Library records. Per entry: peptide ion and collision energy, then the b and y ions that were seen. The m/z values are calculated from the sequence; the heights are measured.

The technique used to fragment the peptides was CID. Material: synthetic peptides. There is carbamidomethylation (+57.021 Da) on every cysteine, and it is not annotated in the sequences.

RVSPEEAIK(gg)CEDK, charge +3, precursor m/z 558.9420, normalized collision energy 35
'220.634': 1.0 <b4^2>
'256.177': 4.0 <b2>
'262.140': 19.0 <y2>
'285.156': 5.0 <b5^2>
'343.209': 19.0 <b3>
'349.677': 12.0 <b6^2>
'385.196': 20.0 <b7^2>
'391.182': 6.0 <y3>
'397.179': 27.0 <y5^2>
'441.738': 7.0 <b8^2>
'453.721': 34.0 <y6^2>
'489.240': 36.0 <y7^2>
'551.213': 56.0 <y4>
'569.304': 30.0 <b5>
'642.822': 3.0 <b10^2>
'666.809': 3.0 <y10^2>
'698.347': 72.0 <b6>
'707.343': 18.0 <b11^2>
'710.325': 1.0 <y11^2>
'759.859': 4.0 <y12^2>
'764.857': 27.0 <b12^2>
'769.384': 92.0 <b7>
'793.351': 100.0 <y5>
'882.468': 47.0 <b8>
'906.435': 25.0 <y6>
'977.472': 8.0 <y7>
'1106.515': 2.0 <y8>
'1124.606': 2.0 <b9>

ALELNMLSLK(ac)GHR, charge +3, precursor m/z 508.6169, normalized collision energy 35
'185.128': 8.0 <b2>
'314.171': 2.0 <b3>
'427.255': 2.0 <b4>
'492.276': 1.0 <y8^2>
'549.298': 8.0 <y9^2>
'605.840': 27.0 <y10^2>
'670.361': 100.0 <y11^2>
'726.903': 3.0 <y12^2>

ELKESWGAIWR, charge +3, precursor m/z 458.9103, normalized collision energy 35
'175.119': 23.7 <y1>
'181.103': 1.1 <y2^2>
'237.645': 40.9 <y3^2>
'243.134': 5.4 <b2>
'250.639': 1.1 <b4^2>
'273.163': 26.9 <y4^2>
'294.155': 3.2 <b5^2>
'301.674': 82.8 <y5^2>
'361.198': 100.0 <y2>
'371.229': 4.3 <b3>
'387.195': 7.5 <b6^2>
'394.714': 18.3 <y6^2>
'415.706': 11.8 <b7^2>
'438.230': 31.2 <y7^2>
'451.224': 35.5 <b8^2>
'474.282': 97.9 <y3>
'500.271': 12.9 <b4>
'502.751': 5.4 <y8^2>
'507.766': 9.7 <b9^2>
'545.319': 31.2 <y4>
'566.799': 16.1 <y9^2>
'587.304': 6.5 <b5>
'600.806': 6.5 <b10^2>
'602.341': 65.6 <y5>
'623.341': 6.5 <y10^2>
'773.383': 3.2 <b6>
'830.404': 1.1 <b7>
'901.441': 3.2 <b8>

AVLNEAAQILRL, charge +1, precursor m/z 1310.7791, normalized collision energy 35
'514.371': 4.0 <y4>
'669.357': 4.0 <b7>
'713.467': 8.0 <y6>
'784.504': 100.0 <y7>
'797.415': 16.0 <b8>
'910.499': 24.0 <b9>
'913.547': 12.0 <y8>
'1023.583': 8.0 <b10>
'1027.589': 8.0 <y9>
'1140.674': 8.0 <y10>
'1179.684': 80.0 <b11>

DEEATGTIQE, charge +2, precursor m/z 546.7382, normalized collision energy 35
'245.077': 34.6 <b2>
'276.119': 50.0 <y2>
'374.119': 34.6 <b3>
'389.203': 50.0 <y3>
'445.157': 73.1 <b4>
'490.251': 38.5 <y4>
'603.226': 11.5 <b6>
'648.320': 100.0 <y6>
'704.273': 42.3 <b7>
'719.357': 26.9 <y7>
'817.357': 53.9 <b8>
'848.400': 15.4 <y8>
'945.416': 100.0 <b9>

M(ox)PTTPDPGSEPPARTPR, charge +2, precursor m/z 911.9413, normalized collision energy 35
'447.191': 4.0 <b4>
'534.283': 1.0 <y10^2>
'544.244': 1.0 <b5>
'582.810': 63.0 <y11^2>
'600.358': 1.0 <y5>
'659.271': 36.0 <b6>
'688.849': 1.0 <y13^2>
'725.835': 2.0 <b14^2>
'739.373': 4.0 <y14^2>
'776.359': 3.0 <b15^2>
'789.897': 13.0 <y15^2>
'794.463': 21.0 <y7>
'813.345': 2.0 <b8>
'824.885': 2.0 <b16^2>
'838.424': 6.0 <y16^2>
'900.377': 2.0 <b9>
'923.506': 2.0 <y8>
'1010.538': 2.0 <y9>
'1029.419': 6.0 <b10>
'1164.612': 100.0 <y11>
'1376.692': 1.0 <y13>

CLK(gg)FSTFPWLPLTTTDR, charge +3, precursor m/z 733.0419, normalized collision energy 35
'274.122': 1.0 <b2>
'391.194': 1.0 <y3>
'402.217': 24.0 <y7^2>
'458.759': 5.0 <y8^2>
'492.241': 6.0 <y4>
'499.742': 4.0 <b7^2>
'516.260': 4.0 <b3>
'548.268': 1.0 <b8^2>
'593.289': 10.0 <y5>
'600.325': 32.0 <y10^2>
'641.308': 7.0 <b9^2>
'663.328': 2.0 <b4>
'673.859': 3.0 <y11^2>
'697.850': 28.0 <b10^2>
'706.373': 5.0 <y6>
'724.383': 2.0 <y12^2>
'746.376': 1.0 <b11^2>
'750.360': 1.0 <b5>
'767.899': 1.0 <y13^2>
'802.918': 2.0 <b12^2>
'803.426': 100.0 <y7>
'841.433': 3.0 <y14^2>
'851.408': 5.0 <b6>
'853.442': 3.0 <b13^2>
'916.510': 7.0 <y8>
'962.502': 2.0 <y15^2>
'998.476': 22.0 <b7>
'1102.589': 3.0 <y9>
'1199.642': 6.0 <y10>
'1281.609': 2.0 <b9>
'1394.693': 7.0 <b10>

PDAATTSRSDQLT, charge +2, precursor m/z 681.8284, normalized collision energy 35
'213.087': 5.0 <b2>
'233.150': 2.0 <y2>
'284.124': 8.0 <b3>
'355.161': 7.0 <b4>
'361.208': 2.0 <y3>
'444.215': 4.0 <b9^2>
'456.209': 4.0 <b5>
'476.235': 2.0 <y4>
'501.728': 5.0 <b10^2>
'557.257': 23.0 <b6>
'563.267': 3.0 <y5>
'565.757': 62.0 <b11^2>
'575.789': 2.0 <y11^2>
'622.299': 100.0 <b12^2>
'633.302': 1.0 <y12^2>
'719.368': 4.0 <y6>
'800.390': 11.0 <b8>
'806.400': 12.0 <y7>
'887.422': 6.0 <b9>
'907.448': 19.0 <y8>
'1002.449': 18.0 <b10>
'1008.496': 23.0 <y9>
'1079.533': 8.0 <y10>
'1130.507': 11.0 <b11>
'1150.570': 9.0 <y11>
'1265.597': 2.0 <y12>

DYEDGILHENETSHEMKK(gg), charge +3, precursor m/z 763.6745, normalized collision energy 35
'261.156': 4.0 <y1>
'279.098': 10.0 <b2>
'389.251': 3.0 <y2>
'393.700': 7.0 <y5^2>
'408.140': 5.0 <b3>
'437.216': 2.0 <y6^2>
'487.740': 7.0 <y7^2>
'520.291': 11.0 <y3>
'523.167': 7.0 <b4>
'536.733': 3.0 <b9^2>
'552.261': 3.0 <y8^2>
'580.189': 6.0 <b5>
'609.283': 7.0 <y9^2>
'649.334': 13.0 <y4>
'658.276': 4.0 <b11^2>
'673.804': 10.0 <y10^2>
'693.273': 10.0 <b6>
'708.799': 2.0 <b12^2>
'742.333': 73.0 <y11^2>
'752.315': 23.0 <b13^2>
'786.393': 8.0 <y5>
'798.875': 89.0 <y12^2>
'806.357': 7.0 <b7>
'820.845': 3.0 <b14^2>
'855.417': 15.0 <y13^2>
'873.425': 6.0 <y6>
'883.928': 100.0 <y14^2>
'885.366': 9.0 <b15^2>
'941.442': 82.0 <y15^2>
'943.416': 4.0 <b8>
'950.886': 3.0 <b16^2>
'974.472': 5.0 <y7>
'1005.963': 79.0 <y16^2>
'1014.934': 4.0 <b17^2>
'1072.458': 18.0 <b9>
'1087.495': 3.0 <y17^2>
'1103.515': 1.0 <y8>
'1217.558': 3.0 <y9>
'1315.544': 3.0 <b11>
'1346.600': 3.0 <y10>
'1416.591': 2.0 <b12>
'1503.623': 1.0 <b13>

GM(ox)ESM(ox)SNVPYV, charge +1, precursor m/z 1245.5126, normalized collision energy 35
'568.174': 2.0 <b5>
'655.206': 1.0 <b6>
'769.249': 25.0 <b7>
'868.318': 100.0 <b8>
'912.413': 1.0 <y8>
'965.370': 2.0 <b9>
'1041.456': 1.0 <y9>
'1128.434': 25.0 <b10>

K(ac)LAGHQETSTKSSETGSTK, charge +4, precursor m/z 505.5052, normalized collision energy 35
'275.161': 2.0 <b5^2>
'284.197': 10.0 <b2>
'339.190': 5.0 <b6^2>
'342.509': 1.0 <y10^3>
'355.234': 6.0 <b3>
'392.214': 3.0 <y4>
'398.688': 2.0 <y8^2>
'403.711': 5.0 <b7^2>
'405.202': 2.0 <y12^3>
'408.551': 2.0 <b11^3>
'412.255': 1.0 <b4>
'437.561': 1.0 <b12^3>
'448.216': 2.0 <y13^3>
'454.235': 4.0 <b8^2>
'462.735': 2.0 <y9^2>
'466.572': 4.0 <b13^3>
'490.902': 11.0 <y14^3>
'493.262': 33.0 <y5>
'497.751': 4.0 <b9^2>
'513.259': 1.0 <y10^2>
'536.588': 11.0 <y15^3>
'543.269': 3.0 <b15^3>
'548.275': 1.0 <b10^2>
'549.314': 8.0 <b5>
'555.596': 18.0 <y16^3>
'556.775': 6.0 <y11^2>
'562.276': 2.0 <b16^3>
'579.275': 100.0 <y17^3>
'591.287': 3.0 <b17^3>
'607.299': 18.0 <y12^2>
'612.323': 2.0 <b11^2>
'616.969': 21.0 <y18^3>
'622.304': 6.0 <y6>
'624.969': 2.0 <b18^3>
'655.839': 2.0 <b12^2>
'671.820': 14.0 <y13^2>
'677.373': 2.0 <b6>
'699.355': 2.0 <b13^2>
'709.336': 5.0 <y7>
'735.850': 6.0 <y14^2>
'796.368': 7.0 <y8>
'842.910': 2.0 <b16^2>
'886.427': 1.0 <b17^2>

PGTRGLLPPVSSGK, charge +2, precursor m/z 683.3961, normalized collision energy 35
'204.134': 2.0 <y2>
'291.166': 7.0 <y3>
'378.198': 20.0 <y4>
'396.740': 5.0 <b8^2>
'412.230': 6.0 <b4>
'445.266': 5.0 <b9^2>
'469.252': 2.0 <b5>
'477.267': 3.0 <y5>
'494.801': 5.0 <b10^2>
'538.317': 4.0 <b11^2>
'555.835': 3.0 <y11^2>
'574.320': 12.0 <y6>
'581.833': 5.0 <b12^2>
'582.336': 13.0 <b6>
'606.359': 2.0 <y12^2>
'610.343': 10.0 <b13^2>
'634.870': 5.0 <y13^2>
'671.372': 100.0 <y7>
'695.420': 96.0 <b7>
'784.456': 5.0 <y8>
'792.473': 8.0 <b8>
'889.525': 4.0 <b9>
'897.540': 1.0 <y9>
'954.562': 7.0 <y10>
'988.594': 35.0 <b10>
'1075.626': 6.0 <b11>
'1162.658': 7.0 <b12>
'1219.679': 7.0 <b13>

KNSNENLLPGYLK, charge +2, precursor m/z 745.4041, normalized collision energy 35
'260.197': 4.0 <y2>
'423.260': 2.0 <y3>
'480.282': 4.0 <y4>
'573.263': 3.0 <b5>
'577.334': 100.0 <y5>
'615.809': 1.0 <b11^2>
'672.351': 8.0 <b12^2>
'681.357': 3.0 <y12^2>
'687.306': 6.0 <b6>
'690.419': 19.0 <y6>
'800.390': 7.0 <b7>
'803.503': 5.0 <y7>
'913.474': 59.0 <b8>
'917.545': 11.0 <y8>
'1010.527': 2.0 <b9>
'1046.588': 5.0 <y9>
'1067.548': 3.0 <b10>
'1160.631': 4.0 <y10>
'1230.611': 12.0 <b11>
'1247.663': 10.0 <y11>
'1343.695': 9.0 <b12>
'1361.706': 19.0 <y12>